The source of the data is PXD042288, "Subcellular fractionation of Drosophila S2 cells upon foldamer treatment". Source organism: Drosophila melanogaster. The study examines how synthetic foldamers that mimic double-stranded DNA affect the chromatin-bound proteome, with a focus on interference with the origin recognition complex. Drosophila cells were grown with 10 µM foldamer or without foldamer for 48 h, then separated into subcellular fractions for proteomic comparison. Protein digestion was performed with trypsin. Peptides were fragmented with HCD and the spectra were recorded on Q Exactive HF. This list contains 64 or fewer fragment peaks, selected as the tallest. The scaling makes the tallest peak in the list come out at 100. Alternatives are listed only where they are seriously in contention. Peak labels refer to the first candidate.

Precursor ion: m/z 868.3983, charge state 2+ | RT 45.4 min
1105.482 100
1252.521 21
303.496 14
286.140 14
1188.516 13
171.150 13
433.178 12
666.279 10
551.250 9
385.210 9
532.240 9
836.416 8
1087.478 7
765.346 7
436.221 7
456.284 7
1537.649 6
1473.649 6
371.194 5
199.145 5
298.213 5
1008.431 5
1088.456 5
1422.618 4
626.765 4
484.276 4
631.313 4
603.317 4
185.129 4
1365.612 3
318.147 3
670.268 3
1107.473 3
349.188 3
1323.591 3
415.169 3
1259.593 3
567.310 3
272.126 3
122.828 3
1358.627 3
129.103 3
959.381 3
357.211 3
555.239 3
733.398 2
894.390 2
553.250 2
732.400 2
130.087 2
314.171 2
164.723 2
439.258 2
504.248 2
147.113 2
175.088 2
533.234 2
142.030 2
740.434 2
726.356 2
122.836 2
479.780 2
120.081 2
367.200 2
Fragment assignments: 147.113 is y1 +K; 349.188 is y2 +W(ox); 436.221 is y3 +S; 551.250 is y4 +D; 666.279 is y5 +D; 765.346 is y6 +V; 894.390 is y7 +E; 1008.431 is y8 +N; 1105.482 is y9 +P; 553.250 is y9²⁺; 1252.521 is y10 +M(ox); 626.765 is y10²⁺; 1365.612 is y11 +L; 1422.618 is y12 +G; 1537.649 is y13 +D; 199.145 is b2 +VV; 314.171 is b3 +D; 371.194 is b4 +G; 484.276 is b5 +L; 631.313 is b6 +M(ox); 129.103 is y1-H2O; 130.087 is y1-NH3; 533.234 is y4-H2O; 1087.478 is y9-H2O; 1088.456 is y9-NH3; 1188.516 is y10-CH4SO; 1358.627 is y12-CH4SO; 1473.649 is y13-CH4SO; 171.150 is a2; 456.284 is a5; 603.317 is a6; 272.126 is internal VDG; 286.140 is internal DGL; 318.147 is internal GLM(ox); 385.210 is internal VDGL; 433.178 is internal DGLM(ox); 670.268 is internal PNEVDD
Best hit: VVDGLM(ox)PNEVDDSW(ox)K
Chance of being right: 90%
Modified residues: oxidation on M6 and oxidation on W14 | Formula: C74H114N18O28S | Bonds covered: 13 of 14 | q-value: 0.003 | Source protein: Copia protein (GIP, P04146)